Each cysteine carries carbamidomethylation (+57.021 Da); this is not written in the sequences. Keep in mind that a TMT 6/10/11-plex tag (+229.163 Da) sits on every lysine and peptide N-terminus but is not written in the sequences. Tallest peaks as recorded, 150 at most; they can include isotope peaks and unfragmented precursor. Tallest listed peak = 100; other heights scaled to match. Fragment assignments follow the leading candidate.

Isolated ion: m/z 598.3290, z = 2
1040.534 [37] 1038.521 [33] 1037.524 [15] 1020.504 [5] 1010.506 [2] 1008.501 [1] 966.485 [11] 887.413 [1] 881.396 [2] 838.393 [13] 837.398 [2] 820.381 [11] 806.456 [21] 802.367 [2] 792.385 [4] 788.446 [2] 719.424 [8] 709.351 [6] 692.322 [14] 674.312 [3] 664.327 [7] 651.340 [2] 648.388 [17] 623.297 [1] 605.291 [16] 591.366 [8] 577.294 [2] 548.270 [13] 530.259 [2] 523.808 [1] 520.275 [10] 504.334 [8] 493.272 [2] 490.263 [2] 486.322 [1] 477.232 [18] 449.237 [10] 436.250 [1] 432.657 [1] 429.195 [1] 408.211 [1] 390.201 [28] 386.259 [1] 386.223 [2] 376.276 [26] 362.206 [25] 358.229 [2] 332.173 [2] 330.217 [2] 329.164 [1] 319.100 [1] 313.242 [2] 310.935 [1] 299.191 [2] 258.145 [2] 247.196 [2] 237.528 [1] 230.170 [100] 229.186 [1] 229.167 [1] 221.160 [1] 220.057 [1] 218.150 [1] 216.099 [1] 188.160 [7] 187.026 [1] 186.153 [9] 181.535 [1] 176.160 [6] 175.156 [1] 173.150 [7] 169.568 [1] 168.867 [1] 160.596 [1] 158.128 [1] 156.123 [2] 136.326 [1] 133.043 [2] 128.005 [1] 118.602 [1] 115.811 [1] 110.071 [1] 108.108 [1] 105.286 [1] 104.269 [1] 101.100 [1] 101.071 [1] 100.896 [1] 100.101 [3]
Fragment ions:
y1: 376.28
y2: 504.33
y3: 591.37
y4: 648.39
y5: 719.42
y6: 806.46
b1: 390.20
b2: 477.23
b3: 548.27
b4: 605.29
b5: 692.32
b6: 820.38
y2-H2O: 486.32
y6-H2O: 788.45
b3-H2O: 530.26
b5-H2O: 674.31
b6-H2O: 802.37
a1: 362.21
a2: 449.24
a3: 520.28
a4: 577.29
a5: 664.33
a6: 792.39
SQ internal: 216.10
immonium Q: 101.07
immonium C(cam): 133.04
whole tag: 230.17
Proposed peptides:
1. CSAGSQK (very strong, 99%)
Calculated mass: 1194.6433 Da | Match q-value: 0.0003 | Taxon: Homo sapiens | Neutral mass: 1194.643 Da | Order taken from the database: none

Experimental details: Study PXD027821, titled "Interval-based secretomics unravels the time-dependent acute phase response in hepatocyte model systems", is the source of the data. Organism of origin: Homo sapiens. The sample: material: secretome (cell culture supernatant). Protein cleavage by trypsin. The instrument used was Q Exactive.